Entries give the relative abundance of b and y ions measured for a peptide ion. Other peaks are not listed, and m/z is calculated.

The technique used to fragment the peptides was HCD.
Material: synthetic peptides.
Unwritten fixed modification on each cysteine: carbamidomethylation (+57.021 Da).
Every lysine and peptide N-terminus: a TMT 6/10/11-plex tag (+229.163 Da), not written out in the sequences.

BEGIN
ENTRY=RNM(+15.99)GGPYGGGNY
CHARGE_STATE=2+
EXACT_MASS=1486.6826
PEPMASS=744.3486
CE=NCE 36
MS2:
(182.081,77) y1
(296.124,64) y2
(353.146,14) y3
(386.271,68) b1
(410.167,14) y4
(429.726,27) b6 2+
(467.188,32) y5
(500.314,50) b2
(511.258,45) b7 2+
(539.769,41) b8 2+
(568.279,41) b9 2+
(596.790,59) b10 2+
(647.350,9) b3
(653.812,100) b11 2+
(727.305,55) y7
(761.393,27) b5
(784.326,23) y8
(841.348,14) y9
(1021.509,9) b7
(1078.530,9) b8
(1135.552,9) b9
(1192.573,14) b10
(1306.616,5) b11
END

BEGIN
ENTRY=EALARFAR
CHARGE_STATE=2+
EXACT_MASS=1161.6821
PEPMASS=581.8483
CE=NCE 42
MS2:
(175.119,100) y1
(246.156,11) y2
(359.213,54) b1
(385.740,37) b5 2+
(393.224,23) y3
(402.746,26) y7 2+
(430.250,45) b2
(459.274,5) b6 2+
(494.793,7) b7 2+
(543.334,64) b3
(549.326,3) y4
(614.371,42) b4
(620.363,4) y5
(733.447,6) y6
(770.472,7) b5
(804.484,11) y7
END

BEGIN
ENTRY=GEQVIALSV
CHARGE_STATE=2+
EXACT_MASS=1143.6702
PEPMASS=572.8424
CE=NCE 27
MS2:
(118.086,4) y1
(205.118,52) y2
(318.202,9) y3
(389.239,3) y4
(544.293,7) b3
(643.361,59) b4
(756.445,42) b5
(827.482,100) b6
(940.567,37) b7
(1027.599,1) b8
END